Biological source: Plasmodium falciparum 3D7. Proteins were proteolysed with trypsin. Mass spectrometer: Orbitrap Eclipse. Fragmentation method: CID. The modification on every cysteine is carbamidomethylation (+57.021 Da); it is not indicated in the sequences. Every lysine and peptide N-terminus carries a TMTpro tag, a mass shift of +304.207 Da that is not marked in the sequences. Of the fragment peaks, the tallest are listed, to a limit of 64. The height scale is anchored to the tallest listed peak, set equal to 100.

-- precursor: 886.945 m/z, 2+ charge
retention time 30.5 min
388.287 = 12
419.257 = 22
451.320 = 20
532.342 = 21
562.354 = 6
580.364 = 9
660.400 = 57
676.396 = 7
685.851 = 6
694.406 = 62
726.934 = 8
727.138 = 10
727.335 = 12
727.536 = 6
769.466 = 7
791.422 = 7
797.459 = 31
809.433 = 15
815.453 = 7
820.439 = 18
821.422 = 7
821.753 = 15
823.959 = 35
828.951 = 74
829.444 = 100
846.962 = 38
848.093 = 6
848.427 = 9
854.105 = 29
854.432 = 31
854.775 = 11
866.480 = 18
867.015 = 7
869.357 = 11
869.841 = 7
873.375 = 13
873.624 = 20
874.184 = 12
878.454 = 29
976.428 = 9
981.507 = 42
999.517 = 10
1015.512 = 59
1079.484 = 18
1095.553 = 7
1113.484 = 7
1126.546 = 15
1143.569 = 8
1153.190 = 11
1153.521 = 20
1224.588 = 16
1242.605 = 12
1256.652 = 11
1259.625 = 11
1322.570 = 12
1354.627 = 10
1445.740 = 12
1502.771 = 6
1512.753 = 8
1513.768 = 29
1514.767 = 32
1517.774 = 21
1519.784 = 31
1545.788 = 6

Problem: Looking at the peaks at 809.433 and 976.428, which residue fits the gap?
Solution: Difference 166.995, in line with serine (S) with phosphorylation (residue mass 166.998).

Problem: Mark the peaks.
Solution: 451.32 y1 +K, 580.36 y2 +E, 694.41 y3 +N, 809.43 y4 +D, 976.43 y5 +S(ph), 1113.48 y6 +H, 1354.63 y8 +LQ, 419.26 b1 +N, 532.34 b2 +L, 660.40 b3 +Q, 797.46 b4 +H, 1079.48 b6 +S(ph)D, 1322.57 b8 +NE, 562.35 y2-18, 676.40 y3-18, 791.42 y4-18, 878.45 y5-98, 1015.51 y6-98, 1143.57 y7-98, 1256.65 y8-98, 866.48 b5-98, 981.51 b6-98, 1095.55 b7-98, 1224.59 b8-98, 769.47 a4

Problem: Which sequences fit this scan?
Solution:
  NLQHS(ph)DNEK, 0.99